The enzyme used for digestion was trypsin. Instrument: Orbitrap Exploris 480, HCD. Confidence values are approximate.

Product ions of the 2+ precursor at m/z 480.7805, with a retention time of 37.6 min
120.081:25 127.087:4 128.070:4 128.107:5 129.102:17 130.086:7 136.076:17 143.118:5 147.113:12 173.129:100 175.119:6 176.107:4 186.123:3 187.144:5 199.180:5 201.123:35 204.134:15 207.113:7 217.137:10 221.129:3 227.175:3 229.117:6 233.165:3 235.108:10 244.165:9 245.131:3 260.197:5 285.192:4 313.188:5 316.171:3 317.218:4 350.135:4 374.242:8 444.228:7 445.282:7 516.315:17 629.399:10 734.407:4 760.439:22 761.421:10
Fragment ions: 129.102 y1-H2O, 130.086 y1-NH3, 147.113 y1, 173.129 a2, 186.123 y2-H2O, 201.123 b2, 204.134 y2, 217.137 MI-CO internal, 245.131 MI internal, 313.188 IAAG internal, 316.171 MIA internal, 317.218 y3, 374.242 y4, 445.282 y5, 516.315 y6, 629.399 y7, 760.439 y8
Potential peptides:
1. TVMIAAGIGK	0.99
Molecular formula: C42H77N11O12S | Calculated mass: 959.5474 Da | Mass error: -1.0 ppm | Explained intensity: 64% | Residues the ladder does not order: T1-V2